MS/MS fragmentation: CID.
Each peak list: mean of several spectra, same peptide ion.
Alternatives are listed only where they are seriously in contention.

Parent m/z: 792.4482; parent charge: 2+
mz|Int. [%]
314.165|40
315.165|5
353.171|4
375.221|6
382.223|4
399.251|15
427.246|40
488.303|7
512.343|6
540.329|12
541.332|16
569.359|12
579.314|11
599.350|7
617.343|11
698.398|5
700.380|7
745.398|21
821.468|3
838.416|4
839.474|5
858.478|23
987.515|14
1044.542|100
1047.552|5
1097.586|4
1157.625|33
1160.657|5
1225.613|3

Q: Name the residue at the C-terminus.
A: Residue: lysine (K).

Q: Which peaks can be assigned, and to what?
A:
y3 +LDK: 375.221
y4 +I: 488.303
y5 +E: 617.343
y6 +Q: 745.398
y7 +L: 858.478
y8 +E: 987.515
y9 +G: 1044.542
y10 +L: 1157.625
y10^2: 579.314
y12^2 +EI: 700.380
b3 +LAE: 314.165
b4 +I: 427.246
b5 +L: 540.329
b8 +GEL: 839.474
b8-H2O: 821.468
a4: 399.251
a5: 512.343
b3 isotope: 315.165

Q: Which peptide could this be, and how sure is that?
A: LAEILGELQEILDK
Confidence: confident

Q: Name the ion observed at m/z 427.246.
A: m/z 427.246 corresponds to b4, i.e. the first 4 residues (LAEI), charge 1+.